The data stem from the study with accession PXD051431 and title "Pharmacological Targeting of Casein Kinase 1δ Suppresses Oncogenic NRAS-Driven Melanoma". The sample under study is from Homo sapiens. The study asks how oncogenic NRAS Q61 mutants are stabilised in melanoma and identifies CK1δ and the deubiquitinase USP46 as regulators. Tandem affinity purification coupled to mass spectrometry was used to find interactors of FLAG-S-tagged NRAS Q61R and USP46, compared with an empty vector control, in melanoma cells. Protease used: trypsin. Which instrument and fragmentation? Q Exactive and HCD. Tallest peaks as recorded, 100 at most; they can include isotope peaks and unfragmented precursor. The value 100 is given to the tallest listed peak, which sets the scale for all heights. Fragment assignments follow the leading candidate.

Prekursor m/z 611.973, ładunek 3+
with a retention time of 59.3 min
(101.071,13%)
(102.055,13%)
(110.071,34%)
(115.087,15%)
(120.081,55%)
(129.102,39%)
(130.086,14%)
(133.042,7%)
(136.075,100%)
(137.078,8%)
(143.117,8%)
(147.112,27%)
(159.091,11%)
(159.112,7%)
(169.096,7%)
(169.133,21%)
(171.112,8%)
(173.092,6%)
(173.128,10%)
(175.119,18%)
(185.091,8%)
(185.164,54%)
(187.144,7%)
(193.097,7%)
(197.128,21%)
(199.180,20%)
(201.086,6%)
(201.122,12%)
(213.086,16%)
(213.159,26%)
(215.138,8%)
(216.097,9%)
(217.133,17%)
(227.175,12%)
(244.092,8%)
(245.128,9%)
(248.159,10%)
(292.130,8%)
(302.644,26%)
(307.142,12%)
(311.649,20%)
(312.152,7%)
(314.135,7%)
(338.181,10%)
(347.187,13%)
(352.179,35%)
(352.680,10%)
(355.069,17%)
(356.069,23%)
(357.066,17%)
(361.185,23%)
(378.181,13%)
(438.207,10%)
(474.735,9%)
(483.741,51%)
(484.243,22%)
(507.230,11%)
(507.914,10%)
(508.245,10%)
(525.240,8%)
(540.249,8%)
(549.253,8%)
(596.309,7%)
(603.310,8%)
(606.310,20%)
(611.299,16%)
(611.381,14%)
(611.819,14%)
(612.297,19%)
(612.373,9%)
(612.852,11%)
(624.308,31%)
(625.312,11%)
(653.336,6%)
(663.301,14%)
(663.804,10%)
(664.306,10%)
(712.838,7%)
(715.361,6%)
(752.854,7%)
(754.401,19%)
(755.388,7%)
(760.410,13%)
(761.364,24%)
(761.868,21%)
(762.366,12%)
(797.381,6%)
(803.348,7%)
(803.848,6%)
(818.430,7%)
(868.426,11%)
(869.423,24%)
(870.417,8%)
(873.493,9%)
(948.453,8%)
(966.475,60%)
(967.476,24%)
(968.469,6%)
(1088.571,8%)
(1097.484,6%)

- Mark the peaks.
  147.112,y1
248.159,y2
754.401,y6
869.423,y7
966.475,y8
483.741,y8^2+
438.207,b5
525.240,b6
624.308,b7
361.185,b8^2+
868.426,b9
129.102,y1-H2O
130.086,y1-NH3
474.735,y8-H2O^2+
507.230,b6-H2O
352.179,b8-H2O^2+
596.309,a7
314.135,internal PDT
102.055,imm E
110.071,imm H
120.081,imm F
136.075,imm Y
137.078,imm Y M+1
352.680,b8-H2O^2+ M+1
484.243,y8^2+ M+1
625.312,b7 M+1
967.476,y8 M+1

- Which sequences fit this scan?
  GSGHVSVPFPDTYEITK (confident)

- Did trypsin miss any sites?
  No missed cleavages.

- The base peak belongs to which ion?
  Peak m/z 136.075 -> imm Y: the immonium ion of tyrosine.

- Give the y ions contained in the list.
  y1, y2, y6, y7 and y8.